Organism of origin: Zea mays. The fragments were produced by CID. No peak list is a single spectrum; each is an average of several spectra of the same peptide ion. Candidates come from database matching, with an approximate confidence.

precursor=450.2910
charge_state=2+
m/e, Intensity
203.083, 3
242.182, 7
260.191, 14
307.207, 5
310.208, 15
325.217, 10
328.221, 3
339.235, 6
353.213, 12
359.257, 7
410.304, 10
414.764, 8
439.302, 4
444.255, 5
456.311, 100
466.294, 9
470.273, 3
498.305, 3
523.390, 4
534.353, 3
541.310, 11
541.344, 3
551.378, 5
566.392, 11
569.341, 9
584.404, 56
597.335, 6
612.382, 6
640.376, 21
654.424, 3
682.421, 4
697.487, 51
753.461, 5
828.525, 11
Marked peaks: 203.08: b2; 242.18: y2-H2O; 260.19: y2; 310.21: internal-PVL; 325.22: internal-KPV; 339.24: internal-LKP; 359.26: y3; 414.76: y7²⁺; 444.26: b4; 456.31: y4; 470.27: internal-MLKP; 541.31: b5; 584.40: y5; 612.38: a6; 640.38: b6; 697.49: y6; 753.46: b7; 828.53: y7
Ranking: {"AMLKPVLK": 0.99}
Molecular formula: C42H78N10O9S
Calculated monoisotopic mass: 898.5674 Da
Bond coverage: 7 of 7
Order not fixed by the main ion series: none